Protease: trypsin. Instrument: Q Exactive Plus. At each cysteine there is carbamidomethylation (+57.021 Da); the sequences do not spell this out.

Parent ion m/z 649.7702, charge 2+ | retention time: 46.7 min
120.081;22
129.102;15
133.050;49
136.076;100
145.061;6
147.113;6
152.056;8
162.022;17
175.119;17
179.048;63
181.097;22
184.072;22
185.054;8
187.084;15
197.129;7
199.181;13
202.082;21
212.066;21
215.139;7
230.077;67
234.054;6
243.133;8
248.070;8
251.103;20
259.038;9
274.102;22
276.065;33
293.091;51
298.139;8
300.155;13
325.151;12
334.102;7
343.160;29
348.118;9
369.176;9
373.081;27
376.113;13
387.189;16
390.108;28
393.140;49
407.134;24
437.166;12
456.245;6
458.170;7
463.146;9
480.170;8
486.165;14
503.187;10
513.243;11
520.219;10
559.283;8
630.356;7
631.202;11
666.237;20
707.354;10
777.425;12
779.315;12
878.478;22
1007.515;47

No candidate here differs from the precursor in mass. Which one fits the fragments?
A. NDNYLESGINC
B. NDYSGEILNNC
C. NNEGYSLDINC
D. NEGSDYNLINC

B, that is, NDYSGEILNNC.

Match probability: 99%
Peak identities: Y immonium = 136.076; internal SG = 145.061; y1 = 179.048; a2 = 202.082; b2-H2O = 212.066; internal EI-CO = 215.139; b2 = 230.077; internal EI = 243.133; internal YS = 251.103; internal SGE = 274.102; y2-NH3 = 276.065; y2 = 293.091; internal GEI = 300.155; b3-NH3 = 376.113; internal SGEI = 387.189; y3-NH3 = 390.108; b3 = 393.140; y3 = 407.134; internal YSGE = 437.166; b4-NH3 = 463.146; b4 = 480.170; y4-NH3 = 503.187; y4 = 520.219; b6 = 666.237; b7 = 779.315